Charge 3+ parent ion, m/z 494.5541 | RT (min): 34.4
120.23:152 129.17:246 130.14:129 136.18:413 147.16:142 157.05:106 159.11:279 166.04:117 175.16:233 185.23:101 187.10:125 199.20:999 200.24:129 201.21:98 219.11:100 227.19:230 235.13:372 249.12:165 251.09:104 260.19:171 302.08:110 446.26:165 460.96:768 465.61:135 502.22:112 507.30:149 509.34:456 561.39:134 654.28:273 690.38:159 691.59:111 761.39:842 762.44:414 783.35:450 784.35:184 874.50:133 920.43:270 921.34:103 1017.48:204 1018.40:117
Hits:
1. VSDYPHEFSGGMR - 99%
Mods: none; Formula: C64H92N18O21S; Mass error: -0.0 ppm; Intensity explained: 45%; Backbone bonds with an ion: 7 of 12; Taxon: Mycolicibacterium smegmatis; Order not shown by the fragments: V1-S2, E7-F8, S9-M12
Assignments:
120.23 152 imm(F)
129.17 246 none
130.14 129 none
136.18 413 imm(Y)
147.16 142 none
157.05 106 y1-H2O
159.11 279 a2
166.04 117 none
175.16 233 y1
185.23 101 none
187.10 125 b2
199.20 999 none
200.24 129 none
201.21 98 none
219.11 100 none
227.19 230 none
235.13 372 none
249.12 165 none
251.09 104 none
260.19 171 none
302.08 110 b3
446.26 165 none
460.96 768 y8^2+
465.61 135 none
502.22 112 none
507.30 149 y5
509.34 456 y9^2+
561.39 134 none
654.28 273 y6 or b12^2+
690.38 159 none
691.59 111 none
761.39 842 none
762.44 414 none
783.35 450 y7
784.35 184 y7 M+1
874.50 133 none
920.43 270 y8
921.34 103 y8 M+1
1017.48 204 y9
1018.40 117 y9 M+1

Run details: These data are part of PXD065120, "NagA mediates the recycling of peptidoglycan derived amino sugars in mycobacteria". Source species: Mycolicibacterium smegmatis. The sample: material: whole cells; medium: Middlebrook 7H9; time: mid-exponential phase (OD600 0.8); genotype: nagA deletion mutant. The proteins were cleaved with trypsin. Instrument of acquisition: Orbitrap Fusion. Fragment m/z values are accurate only to about 0.5.